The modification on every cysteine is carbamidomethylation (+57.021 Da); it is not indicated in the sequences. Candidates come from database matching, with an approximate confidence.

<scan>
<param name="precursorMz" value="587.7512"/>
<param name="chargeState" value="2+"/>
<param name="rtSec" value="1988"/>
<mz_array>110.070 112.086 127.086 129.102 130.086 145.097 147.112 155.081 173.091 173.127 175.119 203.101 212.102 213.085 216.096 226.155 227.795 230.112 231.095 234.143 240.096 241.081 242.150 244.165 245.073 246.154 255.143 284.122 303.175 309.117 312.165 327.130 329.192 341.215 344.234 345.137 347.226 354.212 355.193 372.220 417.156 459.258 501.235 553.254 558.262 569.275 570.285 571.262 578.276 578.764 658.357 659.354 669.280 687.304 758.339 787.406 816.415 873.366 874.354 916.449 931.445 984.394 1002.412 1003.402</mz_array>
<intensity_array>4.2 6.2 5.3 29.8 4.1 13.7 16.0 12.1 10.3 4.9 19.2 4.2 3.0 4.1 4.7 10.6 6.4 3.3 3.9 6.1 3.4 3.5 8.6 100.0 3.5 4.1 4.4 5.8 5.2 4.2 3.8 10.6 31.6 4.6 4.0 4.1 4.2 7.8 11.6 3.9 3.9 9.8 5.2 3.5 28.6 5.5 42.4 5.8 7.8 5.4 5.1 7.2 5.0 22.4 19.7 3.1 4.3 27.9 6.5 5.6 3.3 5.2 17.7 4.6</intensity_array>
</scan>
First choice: ATEDAEGGDGPR
Chance of being right: 99%
PTMs: none
Elemental formula: C45H71N15O22
Precursor mass error: -1.7 ppm
Intensity explained: 38%
Bond coverage: 8 of 11
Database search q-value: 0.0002
Order not fixed by the main ion series: A1-T2, G8-D9, G10-P11
Fragment ions: 329.192 = y3, 558.262 = y6, 873.366 = y9, 687.304 = y7, 758.339 = y8, 175.119 = y1, 1002.412 = y10, 145.097 = a2, 155.081 = b2-18, 327.130 = int. GDGP, 173.091 = b2, 112.086 = imm. R-17, 284.122 = b3-18, 501.235 = y5, 984.394 = y10-18, 255.143 = y2-17, 417.156 = b4, 312.165 = y3-17

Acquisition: Taxon: Mus musculus. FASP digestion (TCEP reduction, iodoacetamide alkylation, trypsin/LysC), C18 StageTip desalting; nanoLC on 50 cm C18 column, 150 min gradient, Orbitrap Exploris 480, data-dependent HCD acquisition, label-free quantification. Digested with trypsin. The measurements used Orbitrap Exploris 480 as the mass spectrometer and HCD for fragmentation.